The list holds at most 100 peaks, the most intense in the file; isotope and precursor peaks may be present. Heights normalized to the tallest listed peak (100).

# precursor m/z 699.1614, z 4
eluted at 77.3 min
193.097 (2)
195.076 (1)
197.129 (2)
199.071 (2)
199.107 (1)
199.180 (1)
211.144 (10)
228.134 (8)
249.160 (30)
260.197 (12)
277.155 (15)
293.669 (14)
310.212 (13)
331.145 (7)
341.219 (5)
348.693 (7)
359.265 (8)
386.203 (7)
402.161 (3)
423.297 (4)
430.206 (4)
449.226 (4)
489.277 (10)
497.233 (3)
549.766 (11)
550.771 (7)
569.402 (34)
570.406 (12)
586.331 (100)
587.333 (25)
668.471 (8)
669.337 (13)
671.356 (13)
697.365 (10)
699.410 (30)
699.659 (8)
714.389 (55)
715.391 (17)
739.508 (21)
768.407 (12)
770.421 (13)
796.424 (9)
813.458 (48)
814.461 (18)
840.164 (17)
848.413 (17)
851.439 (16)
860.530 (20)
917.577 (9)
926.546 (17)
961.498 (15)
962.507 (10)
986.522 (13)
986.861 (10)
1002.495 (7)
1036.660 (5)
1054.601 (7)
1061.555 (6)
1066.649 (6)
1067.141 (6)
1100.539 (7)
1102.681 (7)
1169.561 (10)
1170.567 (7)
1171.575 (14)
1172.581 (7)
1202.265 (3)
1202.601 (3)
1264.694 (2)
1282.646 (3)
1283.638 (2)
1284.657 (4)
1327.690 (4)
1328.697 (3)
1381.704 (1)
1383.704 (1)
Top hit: IYADKAADIIDGLRKNPSIAVPIVLK - probable
Modified residues: none; Elemental formula: C128H217N33O36; Precursor error: +0.0 ppm; Share of listed intensity explained: 34%; Bonds covered: 10 of 25; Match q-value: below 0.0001; Measured neutral mass: 2792.616 Da; Order not shown by the fragments: I1-Y2, A3-A6, A7-D8, D11-I19, P22-I23, L25-K26
Interpreted peaks:
mz,ion
260.20,y2+
359.27,y3+
569.40,y5+
668.47,y6+
739.51,y7+
860.53,y16++
1066.65,y20++
277.16,b2+
848.41,b8+
961.50,b9+
671.36,b13-H2O++
813.46,b15-H2O++
249.16,a2+
310.21,int(VPI)
386.20,int(ADKA)
423.30,int(PIVL)
570.41,y5+ isotope
962.51,b9+ isotope
1067.14,y20++ isotope

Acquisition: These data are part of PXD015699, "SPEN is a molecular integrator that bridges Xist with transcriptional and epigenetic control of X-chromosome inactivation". This sample is of Mus musculus origin. Peptides were generated by digestion with trypsin. Fragmentation was carried out by HCD, with Q Exactive HF-X as the instrument.